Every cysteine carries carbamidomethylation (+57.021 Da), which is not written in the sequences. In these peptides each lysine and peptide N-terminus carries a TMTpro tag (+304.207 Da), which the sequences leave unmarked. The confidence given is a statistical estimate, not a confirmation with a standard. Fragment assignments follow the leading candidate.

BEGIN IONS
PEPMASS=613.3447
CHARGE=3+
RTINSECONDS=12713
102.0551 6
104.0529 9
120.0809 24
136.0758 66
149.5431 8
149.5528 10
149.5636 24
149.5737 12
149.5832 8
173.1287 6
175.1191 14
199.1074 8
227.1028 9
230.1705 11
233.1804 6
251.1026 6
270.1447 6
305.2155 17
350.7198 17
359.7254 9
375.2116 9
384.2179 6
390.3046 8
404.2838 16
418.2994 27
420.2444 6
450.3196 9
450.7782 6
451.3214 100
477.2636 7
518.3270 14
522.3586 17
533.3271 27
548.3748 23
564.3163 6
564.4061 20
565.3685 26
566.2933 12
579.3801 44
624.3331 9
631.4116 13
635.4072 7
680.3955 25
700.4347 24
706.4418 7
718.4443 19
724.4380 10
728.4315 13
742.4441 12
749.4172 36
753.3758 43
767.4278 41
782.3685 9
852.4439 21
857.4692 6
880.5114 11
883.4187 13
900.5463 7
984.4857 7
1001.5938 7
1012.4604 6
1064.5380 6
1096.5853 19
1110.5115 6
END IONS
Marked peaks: y1 (451.3214), y2 (522.3586), y3 (579.3801), y4 (742.4441), y5 (857.4692), b1 (404.2838), b2 (533.3271), b3 (680.3955), b4 (767.4278), b5 (880.5114), b7 (1096.5853), b4-18 (749.4172), immonium E (102.0551), immonium F (120.0809), immonium Y (136.0758), cleaved tag (305.2155)
Proposed peptide: VEFSLTDYGAK 0.99
Molecular formula: C72[13C]14H134N14[15N]4O25
Explained intensity: 45%
Cleavages seen: 10 of 10
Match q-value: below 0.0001
Source protein: Collagen alpha-3(VI) chain (Col6a3, E9PWQ3)
Residues: 2682-2692
Taxon: Mus musculus
Probably mixed in: DGFEVMECIK/3 at m/z 612.66, with b2 (477.2636), y2 (564.4061), b3 (624.3331), y3 (724.4380), b4 (753.3758), b5 (852.4439)

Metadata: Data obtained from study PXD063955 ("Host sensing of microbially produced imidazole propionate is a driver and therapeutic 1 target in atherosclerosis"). Derived from Mus musculus. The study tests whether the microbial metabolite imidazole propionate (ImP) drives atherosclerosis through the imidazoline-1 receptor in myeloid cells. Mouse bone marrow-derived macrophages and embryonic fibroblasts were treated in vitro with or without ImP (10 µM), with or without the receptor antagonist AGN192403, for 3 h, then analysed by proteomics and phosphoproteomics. The peptides come from proteins digested with trypsin. Spectra from Orbitrap Fusion, fragmentation method HCD.